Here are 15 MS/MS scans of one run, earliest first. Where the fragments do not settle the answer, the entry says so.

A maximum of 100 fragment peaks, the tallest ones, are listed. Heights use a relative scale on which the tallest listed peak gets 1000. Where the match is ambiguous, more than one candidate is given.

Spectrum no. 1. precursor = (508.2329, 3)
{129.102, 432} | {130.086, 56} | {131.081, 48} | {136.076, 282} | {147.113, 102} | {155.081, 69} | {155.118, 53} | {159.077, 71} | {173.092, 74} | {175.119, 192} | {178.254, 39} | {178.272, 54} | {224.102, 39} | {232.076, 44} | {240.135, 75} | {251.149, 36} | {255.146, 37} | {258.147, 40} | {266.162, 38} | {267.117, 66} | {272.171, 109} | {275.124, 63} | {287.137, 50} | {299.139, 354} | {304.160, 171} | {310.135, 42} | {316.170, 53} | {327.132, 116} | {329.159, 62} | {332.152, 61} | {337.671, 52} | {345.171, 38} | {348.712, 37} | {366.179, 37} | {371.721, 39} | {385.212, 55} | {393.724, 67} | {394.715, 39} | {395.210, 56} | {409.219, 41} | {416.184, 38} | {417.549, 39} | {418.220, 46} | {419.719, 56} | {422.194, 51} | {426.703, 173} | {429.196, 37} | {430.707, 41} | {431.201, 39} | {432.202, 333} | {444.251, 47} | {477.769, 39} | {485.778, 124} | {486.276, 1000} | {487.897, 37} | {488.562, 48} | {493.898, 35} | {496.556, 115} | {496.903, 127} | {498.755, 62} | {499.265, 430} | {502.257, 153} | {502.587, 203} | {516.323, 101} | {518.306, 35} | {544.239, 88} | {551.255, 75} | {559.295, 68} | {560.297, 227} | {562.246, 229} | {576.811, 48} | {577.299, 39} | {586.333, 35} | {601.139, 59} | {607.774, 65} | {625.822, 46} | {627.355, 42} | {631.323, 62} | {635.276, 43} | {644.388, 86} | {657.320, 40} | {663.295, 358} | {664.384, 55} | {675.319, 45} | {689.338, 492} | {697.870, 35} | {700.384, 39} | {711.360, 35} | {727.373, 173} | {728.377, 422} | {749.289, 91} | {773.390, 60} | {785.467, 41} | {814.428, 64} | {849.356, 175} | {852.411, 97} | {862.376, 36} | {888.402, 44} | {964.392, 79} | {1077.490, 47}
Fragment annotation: nothing assigned
Putative IDs: not identified

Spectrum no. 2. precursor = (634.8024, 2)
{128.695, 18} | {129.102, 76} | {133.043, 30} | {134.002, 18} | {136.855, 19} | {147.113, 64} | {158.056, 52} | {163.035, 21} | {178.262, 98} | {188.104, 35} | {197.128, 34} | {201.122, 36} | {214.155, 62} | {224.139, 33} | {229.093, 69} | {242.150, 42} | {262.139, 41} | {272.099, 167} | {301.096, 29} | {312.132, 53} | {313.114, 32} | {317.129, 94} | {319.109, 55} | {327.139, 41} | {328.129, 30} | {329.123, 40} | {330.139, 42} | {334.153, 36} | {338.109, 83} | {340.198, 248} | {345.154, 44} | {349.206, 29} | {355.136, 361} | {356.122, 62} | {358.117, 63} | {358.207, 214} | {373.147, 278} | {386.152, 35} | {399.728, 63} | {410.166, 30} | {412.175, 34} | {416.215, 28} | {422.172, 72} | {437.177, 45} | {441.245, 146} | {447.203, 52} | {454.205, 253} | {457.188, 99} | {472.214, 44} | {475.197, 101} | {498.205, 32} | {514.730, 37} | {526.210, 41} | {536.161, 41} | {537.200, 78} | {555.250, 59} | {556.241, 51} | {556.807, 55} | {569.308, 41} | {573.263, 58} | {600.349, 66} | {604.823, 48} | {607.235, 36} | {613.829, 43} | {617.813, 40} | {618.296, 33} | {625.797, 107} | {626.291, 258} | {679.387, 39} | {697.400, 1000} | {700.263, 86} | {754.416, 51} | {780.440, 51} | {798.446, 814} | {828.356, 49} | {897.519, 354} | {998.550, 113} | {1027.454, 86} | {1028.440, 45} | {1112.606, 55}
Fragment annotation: 129.102 (y1-H2O), 133.043 (imm. C(cam)), 147.113 (y1), 214.155 (a2), 224.139 (b2-H2O), 242.150 (b2), 262.139 (y2), 422.172 (y3), 441.245 (b4), 537.200 (y4), 625.797 (precursor-H2O^2), 626.291 (precursor-NH3^2), 700.263 (y5), 828.356 (y6), 1027.454 (y8)
Putative IDs:
1. QLAQKYN(deam)C(cam)DK (moderate)

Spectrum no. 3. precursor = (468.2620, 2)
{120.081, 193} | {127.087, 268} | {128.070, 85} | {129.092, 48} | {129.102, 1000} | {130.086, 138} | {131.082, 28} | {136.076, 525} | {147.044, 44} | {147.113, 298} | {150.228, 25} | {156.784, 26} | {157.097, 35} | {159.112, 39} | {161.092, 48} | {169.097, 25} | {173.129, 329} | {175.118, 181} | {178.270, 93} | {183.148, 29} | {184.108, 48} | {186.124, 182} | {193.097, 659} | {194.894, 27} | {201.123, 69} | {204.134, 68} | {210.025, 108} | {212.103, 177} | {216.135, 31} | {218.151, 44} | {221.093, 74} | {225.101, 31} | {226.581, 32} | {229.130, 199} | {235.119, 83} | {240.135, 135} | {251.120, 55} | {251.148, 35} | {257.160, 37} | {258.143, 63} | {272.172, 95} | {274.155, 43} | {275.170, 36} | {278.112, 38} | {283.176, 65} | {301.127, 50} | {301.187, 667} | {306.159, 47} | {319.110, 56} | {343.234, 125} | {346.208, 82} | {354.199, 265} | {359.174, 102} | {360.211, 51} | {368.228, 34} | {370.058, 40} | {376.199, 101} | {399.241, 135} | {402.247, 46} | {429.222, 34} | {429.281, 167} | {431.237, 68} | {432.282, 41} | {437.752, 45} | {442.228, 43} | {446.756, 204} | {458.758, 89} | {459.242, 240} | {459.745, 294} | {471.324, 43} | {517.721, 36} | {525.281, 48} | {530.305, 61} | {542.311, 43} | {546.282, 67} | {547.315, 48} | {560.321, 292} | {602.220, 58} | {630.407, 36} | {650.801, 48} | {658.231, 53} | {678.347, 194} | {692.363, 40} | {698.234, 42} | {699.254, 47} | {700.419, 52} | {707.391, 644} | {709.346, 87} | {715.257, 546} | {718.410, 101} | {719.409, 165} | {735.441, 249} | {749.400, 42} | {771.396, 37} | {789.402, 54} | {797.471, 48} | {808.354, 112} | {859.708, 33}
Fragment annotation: 120.081 (imm. F), 129.102 (y1-H2O), 130.086 (y1-NH3), 147.113 (y1), 186.124 (y2-H2O), 204.134 (y2), 212.103 (b2-NH3), 229.130 (b2), 283.176 (y3-H2O), 301.187 (y3), 354.199 (y6^2), 359.174 (b3-NH3), 376.199 (b3), 429.281 (y4), 431.237 (y7-NH3^2), 459.745 (precursor-NH3^2), 560.321 (y5), 707.391 (y6), 771.396 (b7-H2O), 789.402 (b7)
Putative IDs:
1. GK(carb)FMKPGK (weak)
2. (carb)-GKFMKPGK (weak)
From protein: Large ribosomal subunit protein eL27 (Rpl27, P61358)

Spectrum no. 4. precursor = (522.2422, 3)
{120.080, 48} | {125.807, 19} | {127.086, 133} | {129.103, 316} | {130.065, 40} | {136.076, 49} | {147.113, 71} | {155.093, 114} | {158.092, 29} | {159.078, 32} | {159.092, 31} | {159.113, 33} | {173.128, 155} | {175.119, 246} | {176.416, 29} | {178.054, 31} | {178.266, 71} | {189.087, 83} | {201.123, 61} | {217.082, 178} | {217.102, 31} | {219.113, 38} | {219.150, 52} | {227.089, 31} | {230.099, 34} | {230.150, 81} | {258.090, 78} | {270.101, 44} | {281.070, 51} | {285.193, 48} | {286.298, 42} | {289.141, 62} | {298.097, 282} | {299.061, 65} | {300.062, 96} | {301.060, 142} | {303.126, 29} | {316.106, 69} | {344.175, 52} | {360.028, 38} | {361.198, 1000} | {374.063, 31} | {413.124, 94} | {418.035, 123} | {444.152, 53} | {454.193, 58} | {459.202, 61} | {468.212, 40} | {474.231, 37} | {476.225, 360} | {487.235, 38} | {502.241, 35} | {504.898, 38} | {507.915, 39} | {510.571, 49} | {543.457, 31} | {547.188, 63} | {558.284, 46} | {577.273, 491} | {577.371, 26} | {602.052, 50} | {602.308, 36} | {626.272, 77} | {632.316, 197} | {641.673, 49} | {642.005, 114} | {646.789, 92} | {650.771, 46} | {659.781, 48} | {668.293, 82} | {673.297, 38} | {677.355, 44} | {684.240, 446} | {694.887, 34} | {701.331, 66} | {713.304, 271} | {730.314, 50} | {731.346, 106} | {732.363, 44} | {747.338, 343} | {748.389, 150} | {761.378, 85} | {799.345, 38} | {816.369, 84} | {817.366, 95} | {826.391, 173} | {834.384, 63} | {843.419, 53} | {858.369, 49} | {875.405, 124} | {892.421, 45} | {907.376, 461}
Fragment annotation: 158.092 (y1-NH3), 159.092 (imm. W), 175.119 (y1), 230.099 (y3-NH3^2), 230.150 (b2), 289.141 (y4^2), 444.152 (internal-PC(cam)GE), 459.202 (y3-NH3), 476.225 (y3), 487.235 (b4), 502.241 (y8-H2O^2), 577.273 (y4), 659.781 (y11-NH3^2), 668.293 (y11^2), 673.297 (b6), 713.304 (b7-NH3), 730.314 (b7), 731.346 (y5-NH3), 799.345 (b8-H2O), 875.405 (y7-NH3), 892.421 (y7)
Putative IDs:
1. KTPC(cam)GEGSK(carb)TWDR (strong)
Bond coverage: 7 of 12 | From protein: Small ribosomal subunit protein uS10 (Rps20, P60867)

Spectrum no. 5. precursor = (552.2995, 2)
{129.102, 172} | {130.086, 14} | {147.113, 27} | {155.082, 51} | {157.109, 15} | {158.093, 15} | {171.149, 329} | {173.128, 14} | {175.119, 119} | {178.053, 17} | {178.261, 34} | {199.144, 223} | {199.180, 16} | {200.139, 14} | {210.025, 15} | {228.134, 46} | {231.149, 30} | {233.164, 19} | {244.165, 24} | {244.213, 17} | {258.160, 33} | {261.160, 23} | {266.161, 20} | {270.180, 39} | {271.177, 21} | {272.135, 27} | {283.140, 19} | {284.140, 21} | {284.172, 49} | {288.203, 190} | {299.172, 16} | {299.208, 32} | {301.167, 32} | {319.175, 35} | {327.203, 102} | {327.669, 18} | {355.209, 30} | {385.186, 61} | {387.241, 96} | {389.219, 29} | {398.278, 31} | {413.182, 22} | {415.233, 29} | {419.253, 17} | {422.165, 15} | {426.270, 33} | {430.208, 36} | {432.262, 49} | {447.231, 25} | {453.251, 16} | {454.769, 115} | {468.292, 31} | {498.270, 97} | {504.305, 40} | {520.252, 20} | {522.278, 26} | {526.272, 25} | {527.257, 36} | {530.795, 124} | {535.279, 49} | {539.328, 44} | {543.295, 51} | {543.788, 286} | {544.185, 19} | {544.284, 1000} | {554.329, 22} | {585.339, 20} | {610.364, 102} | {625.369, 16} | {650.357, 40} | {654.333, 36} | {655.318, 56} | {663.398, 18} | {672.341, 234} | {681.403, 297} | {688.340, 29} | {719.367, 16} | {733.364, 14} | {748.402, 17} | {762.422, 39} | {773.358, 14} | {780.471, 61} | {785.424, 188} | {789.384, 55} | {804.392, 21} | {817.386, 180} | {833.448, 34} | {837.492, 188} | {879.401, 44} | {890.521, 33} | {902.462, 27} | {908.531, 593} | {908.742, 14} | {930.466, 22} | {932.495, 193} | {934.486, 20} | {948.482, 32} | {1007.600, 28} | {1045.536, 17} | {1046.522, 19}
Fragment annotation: 157.109 (y1-H2O), 158.093 (y1-NH3), 175.119 (y1), 283.140 (internal-QPG), 301.167 (b2-H2O), 319.175 (b2), 327.669 (y6-H2O^2), 389.219 (internal-FLQ), 415.233 (b3-NH3), 430.208 (y4-NH3), 432.262 (b3), 447.231 (y4), 526.272 (y5-H2O), 527.257 (y5-NH3), 543.295 (precursor-H2O^2), 543.788 (precursor-NH3^2), 544.284 (y5), 654.333 (y6-H2O), 655.318 (y6-NH3), 672.341 (y6), 785.424 (y7), 932.495 (y8)
Putative IDs:
1. (carb)-KFLQPGSQR (weak)
2. K(carb)FLQPGSQR (weak)

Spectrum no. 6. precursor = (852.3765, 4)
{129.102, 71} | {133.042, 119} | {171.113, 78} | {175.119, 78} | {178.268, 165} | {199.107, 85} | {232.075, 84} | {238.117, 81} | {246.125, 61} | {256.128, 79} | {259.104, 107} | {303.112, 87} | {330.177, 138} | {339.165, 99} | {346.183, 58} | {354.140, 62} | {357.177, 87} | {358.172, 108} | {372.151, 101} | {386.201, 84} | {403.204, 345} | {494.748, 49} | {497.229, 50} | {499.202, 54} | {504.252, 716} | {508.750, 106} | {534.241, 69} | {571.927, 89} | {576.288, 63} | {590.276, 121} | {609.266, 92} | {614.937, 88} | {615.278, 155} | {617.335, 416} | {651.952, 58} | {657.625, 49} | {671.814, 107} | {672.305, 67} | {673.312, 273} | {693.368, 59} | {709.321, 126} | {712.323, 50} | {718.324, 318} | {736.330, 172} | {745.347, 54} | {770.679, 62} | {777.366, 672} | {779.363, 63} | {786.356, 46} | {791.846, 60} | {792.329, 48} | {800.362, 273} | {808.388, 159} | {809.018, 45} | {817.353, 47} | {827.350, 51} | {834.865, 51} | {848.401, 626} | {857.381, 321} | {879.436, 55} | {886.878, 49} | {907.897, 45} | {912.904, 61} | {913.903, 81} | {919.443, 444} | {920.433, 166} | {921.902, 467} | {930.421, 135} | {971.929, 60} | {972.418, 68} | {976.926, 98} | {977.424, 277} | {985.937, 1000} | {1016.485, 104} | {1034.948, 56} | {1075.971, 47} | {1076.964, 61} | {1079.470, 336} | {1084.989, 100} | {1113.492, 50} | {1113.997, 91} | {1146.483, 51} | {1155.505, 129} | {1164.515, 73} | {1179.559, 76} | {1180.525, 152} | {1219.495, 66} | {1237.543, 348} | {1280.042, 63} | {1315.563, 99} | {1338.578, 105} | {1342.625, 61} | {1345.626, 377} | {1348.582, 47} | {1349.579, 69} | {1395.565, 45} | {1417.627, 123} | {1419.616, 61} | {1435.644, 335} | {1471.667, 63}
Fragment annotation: 133.042 (imm. C(cam)), 171.113 (internal-PT-CO), 175.119 (y1), 199.107 (internal-PT), 232.075 (internal-C(cam)A), 238.117 (internal-PTG-H2O), 256.128 (internal-PTG), 303.112 (internal-C(cam)AA), 346.183 (y3), 354.140 (internal-EQN-H2O), 357.177 (internal-PTGT), 372.151 (internal-EQN), 386.201 (b4), 403.204 (y4), 504.252 (y5), 508.750 (b10^2), 571.927 (b15^3), 576.288 (b6-H2O), 590.276 (b11^2), 614.937 (b16^3), 617.335 (y6), 657.625 (b17^3), 671.814 (b12^2), 693.368 (b7), 709.321 (y14-H2O^2), 718.324 (y14^2), 736.330 (b13^2), 777.366 (y7), 791.846 (b14-NH3^2), 800.362 (b14^2), 808.388 (b8), 848.401 (y8), 857.381 (b15^2), 879.436 (b9), 912.904 (b16-H2O^2), 919.443 (y9), 921.902 (b16^2), 976.926 (b17-H2O^2), 977.424 (b17-NH3^2), 985.937 (b17^2), 1016.485 (b10), 1075.971 (b19-H2O^2), 1079.470 (y10), 1084.989 (b19^2), 1113.492 (b20^2), 1113.997 (y20^2), 1155.505 (b21-NH3^2), 1179.559 (b11), 1180.525 (y11), 1237.543 (y12), 1338.578 (y13), 1342.625 (b12), 1348.582 (y24-NH3^2), 1417.627 (y14-H2O), 1435.644 (y14), 1471.667 (b13)
Putative IDs:
1. KAADAHVDAHYYEQNEQPTGTC(cam)AAC(cam)ITGGNR selected as M+1 (moderate)
2. KAADAHVDAHYYEQNEQ(deam)PTGTC(cam)AAC(cam)ITGGNR (very weak)
From protein: Adenosine kinase (Adk, P55264)

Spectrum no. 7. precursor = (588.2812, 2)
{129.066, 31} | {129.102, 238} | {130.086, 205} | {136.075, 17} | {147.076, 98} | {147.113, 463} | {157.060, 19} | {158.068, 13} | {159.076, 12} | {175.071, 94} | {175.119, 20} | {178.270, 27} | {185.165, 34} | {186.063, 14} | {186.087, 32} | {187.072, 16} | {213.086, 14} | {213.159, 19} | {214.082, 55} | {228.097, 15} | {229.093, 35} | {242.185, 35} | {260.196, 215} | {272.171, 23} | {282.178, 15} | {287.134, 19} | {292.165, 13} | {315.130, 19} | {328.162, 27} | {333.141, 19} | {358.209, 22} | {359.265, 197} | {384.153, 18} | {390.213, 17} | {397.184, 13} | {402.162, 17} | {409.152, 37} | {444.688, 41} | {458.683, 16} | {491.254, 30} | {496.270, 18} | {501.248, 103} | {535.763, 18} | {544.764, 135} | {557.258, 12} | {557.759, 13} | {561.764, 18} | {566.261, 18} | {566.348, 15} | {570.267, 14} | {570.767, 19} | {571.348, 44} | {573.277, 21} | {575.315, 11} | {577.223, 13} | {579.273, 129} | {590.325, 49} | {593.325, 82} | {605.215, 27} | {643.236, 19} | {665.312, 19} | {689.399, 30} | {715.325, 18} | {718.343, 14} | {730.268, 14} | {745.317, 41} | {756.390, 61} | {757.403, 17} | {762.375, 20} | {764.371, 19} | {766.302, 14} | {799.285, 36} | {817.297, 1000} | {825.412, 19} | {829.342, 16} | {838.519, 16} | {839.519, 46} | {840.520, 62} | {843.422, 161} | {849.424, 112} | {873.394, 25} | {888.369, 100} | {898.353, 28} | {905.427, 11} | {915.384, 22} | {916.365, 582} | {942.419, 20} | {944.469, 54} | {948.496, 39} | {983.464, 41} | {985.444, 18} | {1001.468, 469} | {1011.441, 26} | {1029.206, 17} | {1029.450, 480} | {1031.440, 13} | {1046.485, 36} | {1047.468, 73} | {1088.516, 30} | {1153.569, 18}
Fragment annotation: 129.102 (y1-H2O), 130.086 (y1-NH3), 136.075 (imm. Y), 147.076 (a2), 147.113 (y1), 157.060 (b2-H2O), 159.076 (internal-GT), 175.071 (b2), 185.165 (internal-VL-CO), 213.159 (internal-VL), 214.082 (b3-H2O), 242.185 (y2-H2O), 260.196 (y2), 315.130 (b4-H2O), 333.141 (b4), 359.265 (y3), 402.162 (b5-H2O), 496.270 (y4), 501.248 (y9^2), 535.763 (y10-H2O^2), 544.764 (y10^2), 575.315 (y5-H2O), 579.273 (precursor-H2O^2), 593.325 (y5), 756.390 (y6), 799.285 (b8-H2O), 817.297 (b8), 825.412 (y7-H2O), 843.422 (y7), 888.369 (a9), 898.353 (b9-H2O), 916.365 (b9), 944.469 (y8), 1011.441 (b10-H2O), 1029.450 (b10), 1088.516 (y10)
Putative IDs:
1. SSGTSYPDVLK plus a sodium ion in place of a proton (+21.982 Da), site not determined (strong)
From protein: Serine protease 1 (PRSS1, P00760)

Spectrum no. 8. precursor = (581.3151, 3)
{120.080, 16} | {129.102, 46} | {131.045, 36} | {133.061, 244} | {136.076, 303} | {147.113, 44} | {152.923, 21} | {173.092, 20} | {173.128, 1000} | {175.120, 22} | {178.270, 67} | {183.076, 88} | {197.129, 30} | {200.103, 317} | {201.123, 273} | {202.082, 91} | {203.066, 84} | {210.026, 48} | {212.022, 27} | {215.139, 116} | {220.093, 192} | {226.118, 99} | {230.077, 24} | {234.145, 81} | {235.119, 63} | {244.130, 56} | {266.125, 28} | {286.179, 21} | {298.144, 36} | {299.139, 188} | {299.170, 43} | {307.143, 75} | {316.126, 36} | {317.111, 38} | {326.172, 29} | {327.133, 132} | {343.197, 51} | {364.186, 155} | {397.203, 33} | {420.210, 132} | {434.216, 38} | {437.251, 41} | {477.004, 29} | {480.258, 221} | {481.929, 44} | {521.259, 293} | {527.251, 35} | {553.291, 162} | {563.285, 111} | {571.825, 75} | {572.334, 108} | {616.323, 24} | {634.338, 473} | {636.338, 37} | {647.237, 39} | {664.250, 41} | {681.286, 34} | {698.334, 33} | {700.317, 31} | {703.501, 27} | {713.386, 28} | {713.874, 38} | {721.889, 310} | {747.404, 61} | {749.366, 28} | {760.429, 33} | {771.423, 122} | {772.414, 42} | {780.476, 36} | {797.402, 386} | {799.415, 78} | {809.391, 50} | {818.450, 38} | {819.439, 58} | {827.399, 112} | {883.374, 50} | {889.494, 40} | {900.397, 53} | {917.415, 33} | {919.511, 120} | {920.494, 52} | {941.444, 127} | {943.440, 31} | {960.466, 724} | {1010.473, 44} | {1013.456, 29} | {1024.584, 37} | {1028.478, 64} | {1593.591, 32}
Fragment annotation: 129.102 (y1-H2O), 147.113 (y1), 183.076 (b2-NH3), 200.103 (b2), 299.170 (b3), 307.143 (y2), 721.889 (y12^2), 760.429 (y6), 771.423 (y13^2), 889.494 (y7)
Putative IDs:
1. AQVPAEQKELNIIC(cam)K selected as M+1 (moderate)

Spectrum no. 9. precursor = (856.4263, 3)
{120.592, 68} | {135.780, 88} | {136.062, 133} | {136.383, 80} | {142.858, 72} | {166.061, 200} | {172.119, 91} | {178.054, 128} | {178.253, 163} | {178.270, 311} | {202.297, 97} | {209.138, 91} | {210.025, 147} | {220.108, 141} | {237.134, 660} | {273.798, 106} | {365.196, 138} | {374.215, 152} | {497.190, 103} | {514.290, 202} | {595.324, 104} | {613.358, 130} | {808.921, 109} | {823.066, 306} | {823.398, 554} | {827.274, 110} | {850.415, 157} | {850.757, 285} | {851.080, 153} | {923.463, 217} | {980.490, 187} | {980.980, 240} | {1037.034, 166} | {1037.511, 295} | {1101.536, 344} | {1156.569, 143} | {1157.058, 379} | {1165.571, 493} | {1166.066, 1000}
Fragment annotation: 209.138 (a2), 237.134 (b2), 365.196 (b3), 374.215 (y3), 808.921 (y14^2), 850.415 (precursor-NH3^3), 850.757 (precursor-NH3^3+i), 980.490 (y17^2), 1037.034 (y18^2), 1101.536 (y19^2), 1156.569 (y20-H2O^2), 1157.058 (y20-NH3^2), 1165.571 (y20^2), 1166.066 (y20^2+i)
Putative IDs:
1. VHQEIDEVIGHVRHPEMADQAR selected as M+1 (strong)
Bond coverage: 6 of 21 | From protein: Cytochrome P450 2D26 (Cyp2d26, Q8CIM7)

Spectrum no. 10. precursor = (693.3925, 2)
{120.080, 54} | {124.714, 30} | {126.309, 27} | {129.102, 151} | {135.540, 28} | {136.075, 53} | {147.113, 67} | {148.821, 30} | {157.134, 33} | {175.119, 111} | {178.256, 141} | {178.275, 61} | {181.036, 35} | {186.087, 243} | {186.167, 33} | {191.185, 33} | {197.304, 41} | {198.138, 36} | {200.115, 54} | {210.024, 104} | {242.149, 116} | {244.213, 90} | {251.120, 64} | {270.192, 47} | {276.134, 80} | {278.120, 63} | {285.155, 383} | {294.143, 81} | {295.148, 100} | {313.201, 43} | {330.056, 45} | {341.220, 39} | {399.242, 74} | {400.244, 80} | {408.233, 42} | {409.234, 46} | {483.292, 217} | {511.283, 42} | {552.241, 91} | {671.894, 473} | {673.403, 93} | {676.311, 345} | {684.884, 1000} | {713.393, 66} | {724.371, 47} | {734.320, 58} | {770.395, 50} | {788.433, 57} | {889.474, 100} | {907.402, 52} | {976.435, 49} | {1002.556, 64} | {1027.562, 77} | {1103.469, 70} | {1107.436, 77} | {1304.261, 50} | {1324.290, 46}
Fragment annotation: 175.119 (y1), 200.115 (b1), 313.201 (b2), 673.403 (y6), 684.884 (precursor-NH3^2), 713.393 (b6), 788.433 (y7), 889.474 (y8), 1002.556 (y9), 1027.562 (b9)
Putative IDs:
1. (carb)-RIALTDNSLIAR (moderate)

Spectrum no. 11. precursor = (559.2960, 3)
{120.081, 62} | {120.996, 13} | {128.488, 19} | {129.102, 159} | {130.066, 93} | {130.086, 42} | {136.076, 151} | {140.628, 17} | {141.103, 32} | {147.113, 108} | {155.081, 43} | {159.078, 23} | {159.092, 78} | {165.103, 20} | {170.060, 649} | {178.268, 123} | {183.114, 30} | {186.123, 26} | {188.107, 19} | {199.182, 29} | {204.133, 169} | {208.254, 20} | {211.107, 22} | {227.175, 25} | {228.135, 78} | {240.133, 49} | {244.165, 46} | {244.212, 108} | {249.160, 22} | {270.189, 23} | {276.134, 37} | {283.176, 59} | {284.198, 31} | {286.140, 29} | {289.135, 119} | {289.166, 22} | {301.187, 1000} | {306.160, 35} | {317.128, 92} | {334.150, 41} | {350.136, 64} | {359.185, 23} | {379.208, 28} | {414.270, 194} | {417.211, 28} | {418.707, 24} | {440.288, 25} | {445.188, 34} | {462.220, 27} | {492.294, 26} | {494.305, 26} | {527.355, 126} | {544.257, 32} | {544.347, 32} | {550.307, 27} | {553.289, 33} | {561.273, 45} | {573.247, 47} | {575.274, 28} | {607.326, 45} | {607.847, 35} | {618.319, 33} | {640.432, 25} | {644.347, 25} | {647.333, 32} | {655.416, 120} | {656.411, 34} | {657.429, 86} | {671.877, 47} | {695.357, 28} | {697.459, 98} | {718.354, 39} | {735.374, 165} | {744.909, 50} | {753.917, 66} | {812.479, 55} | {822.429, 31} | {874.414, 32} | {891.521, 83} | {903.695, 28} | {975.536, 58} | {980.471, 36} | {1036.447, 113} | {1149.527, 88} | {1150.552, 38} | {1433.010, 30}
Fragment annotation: 120.081 (imm. F), 129.102 (y1-H2O), 130.086 (y1-NH3), 136.076 (imm. Y), 147.113 (y1), 155.081 (internal-PG), 159.092 (imm. W), 186.123 (y2-H2O), 199.182 (internal-II-CO), 204.133 (y2), 227.175 (internal-II), 240.133 (internal-Q(-nh3)K), 276.134 (internal-FQ), 283.176 (y3-H2O), 284.198 (internal-GII), 286.140 (internal-DGI), 301.187 (y3), 306.160 (a2), 334.150 (b2), 414.270 (y4), 445.188 (b3-NH3), 462.220 (b3), 527.355 (y5), 553.289 (precursor-H2O^3), 573.247 (b4), 575.274 (b9^2), 607.847 (y11^2), 640.432 (y6), 671.877 (y12^2), 697.459 (y7), 812.479 (y8), 975.536 (y9), 1036.447 (b8), 1149.527 (b9)
Putative IDs:
1. WFQQ(-nh3)KYDGIILPGK (moderate)
2. WFQ(-nh3)QKYDGIILPGK (very weak)

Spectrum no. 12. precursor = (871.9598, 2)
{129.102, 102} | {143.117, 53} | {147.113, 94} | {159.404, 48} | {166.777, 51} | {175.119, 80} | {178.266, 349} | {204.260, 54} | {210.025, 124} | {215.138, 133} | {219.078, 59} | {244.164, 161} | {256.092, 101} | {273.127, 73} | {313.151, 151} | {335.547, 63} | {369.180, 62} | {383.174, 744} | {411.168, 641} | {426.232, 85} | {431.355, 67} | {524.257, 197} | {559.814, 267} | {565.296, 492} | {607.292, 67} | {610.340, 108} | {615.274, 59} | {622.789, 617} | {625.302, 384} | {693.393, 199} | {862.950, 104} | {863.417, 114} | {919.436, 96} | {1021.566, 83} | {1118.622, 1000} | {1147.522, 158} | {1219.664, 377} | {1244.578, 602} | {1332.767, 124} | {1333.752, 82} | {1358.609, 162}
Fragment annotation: 129.102 (y1-H2O), 147.113 (y1), 215.138 (internal-LT), 313.151 (internal-PSQ), 383.174 (a4), 411.168 (b4), 426.232 (internal-PSQI), 524.257 (b5), 559.814 (y10^2), 565.296 (y5), 607.292 (b6-H2O), 610.340 (y11^2), 625.302 (b6), 693.393 (y6), 862.950 (precursor-H2O^2), 919.436 (b9-H2O), 1021.566 (y9), 1118.622 (y10), 1219.664 (y11), 1332.767 (y12)
Putative IDs:
1. C(pyrocam)PGLLTPSQIKPGTYK (very weak)

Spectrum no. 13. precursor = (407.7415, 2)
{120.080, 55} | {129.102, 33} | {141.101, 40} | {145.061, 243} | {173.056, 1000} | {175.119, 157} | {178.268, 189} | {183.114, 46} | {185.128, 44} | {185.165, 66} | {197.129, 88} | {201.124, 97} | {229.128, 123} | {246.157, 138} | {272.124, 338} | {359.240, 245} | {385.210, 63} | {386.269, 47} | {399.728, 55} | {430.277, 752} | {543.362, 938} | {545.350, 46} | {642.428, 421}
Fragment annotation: 145.061 (a1), 173.056 (b1), 175.119 (y1), 185.128 (internal-LA), 229.128 (y2-NH3), 246.157 (y2), 272.124 (b2), 359.240 (y3), 385.210 (b3), 430.277 (y4), 543.362 (y5), 642.428 (y6)
Putative IDs:
1. (carb)-EVLALAR (strong)
Bond coverage: 6 of 6

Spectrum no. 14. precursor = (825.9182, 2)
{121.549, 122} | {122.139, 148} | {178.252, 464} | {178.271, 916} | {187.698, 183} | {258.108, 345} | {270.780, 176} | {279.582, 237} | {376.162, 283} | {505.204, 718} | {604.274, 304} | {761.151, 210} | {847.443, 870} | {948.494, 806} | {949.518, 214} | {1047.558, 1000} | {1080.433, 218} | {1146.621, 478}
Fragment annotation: 258.108 (internal-QE), 376.162 (b3), 505.204 (b4), 604.274 (b5), 847.443 (y7), 948.494 (y8), 1047.558 (y9), 1146.621 (y10)
Putative IDs:
1. (carb)-GFQEVVTPNIFNSR (very weak)

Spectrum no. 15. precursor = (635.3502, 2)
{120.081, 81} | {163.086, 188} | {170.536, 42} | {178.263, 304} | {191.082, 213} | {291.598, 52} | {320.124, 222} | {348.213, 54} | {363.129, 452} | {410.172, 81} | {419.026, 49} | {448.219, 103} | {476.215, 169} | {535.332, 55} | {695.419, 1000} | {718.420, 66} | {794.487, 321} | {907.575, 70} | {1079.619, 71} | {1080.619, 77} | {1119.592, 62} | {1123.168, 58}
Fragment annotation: 120.081 (imm. F), 163.086 (a1), 191.082 (b1), 348.213 (y6^2), 363.129 (b3), 448.219 (a4), 476.215 (b4), 695.419 (y6), 794.487 (y7), 907.575 (y8), 1079.619 (y10), 1080.619 (y10+i)
Putative IDs:
1. (carb)-FGDIVPVNLPR (weak)

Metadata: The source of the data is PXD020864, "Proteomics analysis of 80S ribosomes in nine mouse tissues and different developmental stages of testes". organism=Mus musculus. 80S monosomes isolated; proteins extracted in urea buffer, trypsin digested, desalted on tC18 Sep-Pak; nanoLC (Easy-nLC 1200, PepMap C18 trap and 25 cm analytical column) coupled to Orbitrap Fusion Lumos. Conditions of this sample: material: liver; time: adult; extract: 80S ribosome (monosome) proteins. Protease used: trypsin. Fragmentation by HCD; spectra measured on Orbitrap Fusion Lumos.